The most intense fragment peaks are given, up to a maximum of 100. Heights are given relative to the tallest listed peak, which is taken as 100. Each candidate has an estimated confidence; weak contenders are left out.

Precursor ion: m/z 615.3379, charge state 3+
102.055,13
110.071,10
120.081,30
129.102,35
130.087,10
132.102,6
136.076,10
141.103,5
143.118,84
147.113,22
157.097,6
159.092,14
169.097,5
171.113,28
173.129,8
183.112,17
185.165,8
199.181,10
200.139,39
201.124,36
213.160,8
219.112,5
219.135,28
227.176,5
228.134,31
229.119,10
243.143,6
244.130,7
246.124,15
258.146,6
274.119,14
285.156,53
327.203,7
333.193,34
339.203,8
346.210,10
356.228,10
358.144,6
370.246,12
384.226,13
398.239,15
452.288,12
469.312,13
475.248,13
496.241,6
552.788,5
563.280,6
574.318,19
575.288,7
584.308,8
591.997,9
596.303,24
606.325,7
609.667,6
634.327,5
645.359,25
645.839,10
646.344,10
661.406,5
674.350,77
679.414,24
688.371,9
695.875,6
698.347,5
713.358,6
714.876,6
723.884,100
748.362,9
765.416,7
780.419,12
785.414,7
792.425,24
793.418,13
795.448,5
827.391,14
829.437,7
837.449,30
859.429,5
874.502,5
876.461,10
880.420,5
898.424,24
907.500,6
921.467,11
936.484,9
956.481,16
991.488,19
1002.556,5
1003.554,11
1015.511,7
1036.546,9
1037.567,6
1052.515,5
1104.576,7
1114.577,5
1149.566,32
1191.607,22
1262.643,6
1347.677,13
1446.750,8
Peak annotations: 102.06 = imm(E); 129.10 = y1-H2O+; 130.09 = y1-NH3+; 143.12 = a2+; 147.11 = y1+; 157.10 = internal-VG; 159.09 = imm(W); 171.11 = b2+; 173.13 = internal-SL-CO; 183.11 = internal-SL-H2O; 185.17 = internal-IV-CO; 200.14 = internal-LN-CO; 201.12 = internal-SL; 213.16 = internal-IV; 228.13 = internal-LN; 244.13 = internal-DK; 285.16 = b3+; 327.20 = internal-NIV; 333.19 = y2+; 370.25 = a4+; 384.23 = internal-NIVG; 398.24 = b4+; 496.24 = y8++; 552.79 = y9++; 563.28 = y4+; 596.30 = y10++; 609.67 = precursor-NH3+++; 634.33 = y5+; 645.84 = y11++; 646.34 = y11++ isotope; 674.35 = y12++; 714.88 = y13-H2O++; 723.88 = y13++; 748.36 = y6+; 780.42 = y14++; 837.45 = y15++; 859.43 = y7-NH3+; 876.46 = y7+; 991.49 = y8+; 1104.58 = y9+; 1191.61 = y10+; 1347.68 = y12+; 1446.75 = y13+
Suggested sequence: GLNIVGVSLDKNATEWK - 0.99
Elemental formula: C82H134N22O26
Monoisotopic mass: 1842.9840 Da
Error: +4.3 ppm
Intensity explained: 59%
Taxon: Cellulophaga lytica
Order not shown by the fragments: G1-L2, T14-E15
Another precursor seems to contribute: EVLNKLPMEFAVEAQK, charge 3, m/z 616.00; its peaks: 229.12 = b2+; 346.21 = y3+; 475.25 = y4+; 574.32 = y5+; 645.36 = y6+; 792.43 = y7+; 921.47 = y8+; 1052.52 = y9+; 1149.57 = y10+; 1262.64 = y11+

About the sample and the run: Species listed for the study: Cellulophaga lytica and Pseudosulfitobacter pseudonitzschiae. Conditions of this sample: material: cells from agar colonies; medium: RMAR agar (1.2% agar). Proteolysis: trypsin. The measurements used Orbitrap Exploris 480 as the mass spectrometer and HCD for fragmentation.